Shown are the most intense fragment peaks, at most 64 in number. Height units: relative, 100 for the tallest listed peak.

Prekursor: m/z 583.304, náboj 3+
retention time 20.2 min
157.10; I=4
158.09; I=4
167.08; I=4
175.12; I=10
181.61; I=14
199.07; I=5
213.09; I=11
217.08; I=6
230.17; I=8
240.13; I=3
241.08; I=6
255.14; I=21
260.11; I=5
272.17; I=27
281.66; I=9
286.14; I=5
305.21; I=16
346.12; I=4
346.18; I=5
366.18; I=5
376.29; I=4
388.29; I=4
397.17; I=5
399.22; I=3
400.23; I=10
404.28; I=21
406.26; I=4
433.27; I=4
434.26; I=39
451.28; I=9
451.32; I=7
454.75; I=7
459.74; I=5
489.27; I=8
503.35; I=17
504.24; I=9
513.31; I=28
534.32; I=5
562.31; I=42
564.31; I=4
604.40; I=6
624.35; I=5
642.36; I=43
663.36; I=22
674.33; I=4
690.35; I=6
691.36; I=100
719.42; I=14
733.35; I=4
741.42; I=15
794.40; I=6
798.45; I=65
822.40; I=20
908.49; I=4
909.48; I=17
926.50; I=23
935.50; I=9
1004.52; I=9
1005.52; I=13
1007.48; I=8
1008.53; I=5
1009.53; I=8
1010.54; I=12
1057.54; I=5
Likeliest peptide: (tmtpro)-EQEMQGVELQPR [confident, 99%]
Modifications: a TMTpro tag on the N-terminus
Elemental formula: C67[13C]7H123N19[15N]2O25S
Bonds covered: 11 of 11
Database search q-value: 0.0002
Protein match: Pericentrin (PCNT, O95613)
Protein positions: 2464-2475
Protein's organism: Homo sapiens
Residues whose order the peaks leave open: none
Peaks accounted for: 157.10: int GV, 158.09: y1-NH3, 175.12: y1, 255.14: y2-NH3, 260.11: int MQ, 272.17: y2, 286.14: int GVE, 305.21: cleaved tag, 399.22: int GVEL, 400.23: y3, 406.26: a1, 434.26: b1, 454.75: y8-H2O 2+, 513.31: y4, 534.32: a2, 562.31: b2, 624.35: y5-H2O, 642.36: y5, 663.36: a3, 674.33: b3-NH3, 691.36: b3, 741.42: y6, 794.40: a4, 798.45: y7, 822.40: b4, 908.49: y8-H2O, 909.48: y8-NH3, 926.50: y8, 1007.48: b6, 1057.54: y9

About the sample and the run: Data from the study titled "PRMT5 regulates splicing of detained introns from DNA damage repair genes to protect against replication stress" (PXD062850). Sample origin: Homo sapiens. The sample: material: Merkel cell carcinoma cells. Cleavage enzyme: trypsin. The instrument was Orbitrap Eclipse, and the fragmentation method was HCD.